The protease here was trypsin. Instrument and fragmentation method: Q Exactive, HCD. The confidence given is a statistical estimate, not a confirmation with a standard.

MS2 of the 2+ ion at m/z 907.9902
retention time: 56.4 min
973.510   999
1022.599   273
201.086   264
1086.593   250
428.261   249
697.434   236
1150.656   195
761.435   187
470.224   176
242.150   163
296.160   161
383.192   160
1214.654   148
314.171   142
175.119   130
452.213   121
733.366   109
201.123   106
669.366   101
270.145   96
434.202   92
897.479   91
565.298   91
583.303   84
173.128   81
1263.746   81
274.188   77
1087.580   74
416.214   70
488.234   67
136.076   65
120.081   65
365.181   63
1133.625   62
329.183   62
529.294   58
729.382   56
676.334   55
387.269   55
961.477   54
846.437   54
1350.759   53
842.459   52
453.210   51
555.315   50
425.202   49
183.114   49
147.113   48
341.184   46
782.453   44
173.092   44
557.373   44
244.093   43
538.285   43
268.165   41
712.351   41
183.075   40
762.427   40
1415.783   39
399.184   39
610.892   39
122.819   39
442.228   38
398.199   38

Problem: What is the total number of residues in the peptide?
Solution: It has 17 residues.

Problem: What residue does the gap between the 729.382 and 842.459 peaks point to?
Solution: The difference is 113.077, which corresponds to leucine or isoleucine (L/I), residue mass 113.084.

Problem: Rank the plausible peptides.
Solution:
1) EALSSLQLPDGM[Oxidation]GLIVR (prob. 0.99)

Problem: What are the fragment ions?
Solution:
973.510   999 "y9"
1022.599   273 "y10-CH4SO"
201.086   264 "b2"
1086.593   250 "y10"
428.261   249 "unassigned"
697.434   236 "y7-CH4SO"
1150.656   195 "y11-CH4SO"
761.435   187 "y7"
470.224   176 "b5-H2O"
242.150   163 "internal LQ"
296.160   161 "b3-H2O"
383.192   160 "b4-H2O"
1214.654   148 "y11"
314.171   142 "b3"
175.119   130 "y1"
452.213   121 "unassigned"
733.366   109 "unassigned"
201.123   106 "internal LS"
669.366   101 "unassigned"
270.145   96 "unassigned"
434.202   92 "unassigned"
897.479   91 "unassigned"
565.298   91 "unassigned"
583.303   84 "b6-H2O"
173.128   81 "internal LS-CO"
1263.746   81 "y12-CH4SO"
274.188   77 "y2"
1087.580   74 "unassigned"
416.214   70 "internal SSLQ"
488.234   67 "b5"
136.076   65 "unassigned"
120.081   65 "unassigned"
365.181   63 "unassigned"
1133.625   62 "unassigned"
329.183   62 "internal SLQ"
529.294   58 "unassigned"
729.382   56 "b7"
676.334   55 "unassigned"
387.269   55 "y3"
961.477   54 "unassigned"
846.437   54 "unassigned"
1350.759   53 "unassigned"
842.459   52 "b8"
453.210   51 "unassigned"
555.315   50 "unassigned"
425.202   49 "unassigned"
183.114   49 "internal LS-H2O"
147.113   48 "unassigned"
341.184   46 "unassigned"
782.453   44 "unassigned"
173.092   44 "a2"
557.373   44 "y5"
244.093   43 "unassigned"
538.285   43 "unassigned"
268.165   41 "unassigned"
712.351   41 "b7-NH3"
183.075   40 "b2-H2O"
762.427   40 "unassigned"
1415.783   39 "unassigned"
399.184   39 "unassigned"
610.892   39 "unassigned"
122.819   39 "unassigned"
442.228   38 "unassigned"
398.199   38 "unassigned"